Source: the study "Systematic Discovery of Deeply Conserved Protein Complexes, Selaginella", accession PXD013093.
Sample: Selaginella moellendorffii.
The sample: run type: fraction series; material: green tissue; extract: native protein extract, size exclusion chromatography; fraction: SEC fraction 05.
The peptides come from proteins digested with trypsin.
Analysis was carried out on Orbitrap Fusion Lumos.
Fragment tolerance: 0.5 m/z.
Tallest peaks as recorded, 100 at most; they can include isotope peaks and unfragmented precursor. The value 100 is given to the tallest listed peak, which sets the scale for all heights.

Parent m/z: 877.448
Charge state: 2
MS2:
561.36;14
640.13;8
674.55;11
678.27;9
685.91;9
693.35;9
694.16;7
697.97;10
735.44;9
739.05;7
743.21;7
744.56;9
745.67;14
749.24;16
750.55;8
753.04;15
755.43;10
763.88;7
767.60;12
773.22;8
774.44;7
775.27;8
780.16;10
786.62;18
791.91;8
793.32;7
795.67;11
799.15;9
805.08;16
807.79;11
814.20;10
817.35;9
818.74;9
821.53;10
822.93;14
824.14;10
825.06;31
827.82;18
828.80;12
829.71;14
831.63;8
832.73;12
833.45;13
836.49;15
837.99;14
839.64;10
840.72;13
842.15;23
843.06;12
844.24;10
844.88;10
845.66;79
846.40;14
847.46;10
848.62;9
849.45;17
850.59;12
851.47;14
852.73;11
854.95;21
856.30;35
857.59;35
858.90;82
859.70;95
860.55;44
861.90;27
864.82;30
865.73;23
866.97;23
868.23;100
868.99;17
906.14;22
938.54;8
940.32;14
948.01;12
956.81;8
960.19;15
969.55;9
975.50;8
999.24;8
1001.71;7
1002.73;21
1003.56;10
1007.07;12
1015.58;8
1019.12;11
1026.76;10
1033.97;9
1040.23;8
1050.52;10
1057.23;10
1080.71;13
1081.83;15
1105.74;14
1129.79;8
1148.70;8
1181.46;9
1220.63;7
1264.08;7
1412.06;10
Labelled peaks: y5 (561.36); y6 (674.55); y16-H2O++ (825.06); p-H2O++ (868.23); y9 (1001.71); y10 (1129.79)
Best candidate: SPASGPQQQQALGSLER
Confidence: confident
Modified residues: none | Elemental formula: C72H120N24O27 | Calculated mass: 1752.8755 Da | Observed mass: 1752.881 Da | Order not fixed by the main ion series: S1-Q7, Q9-A11, G13-R17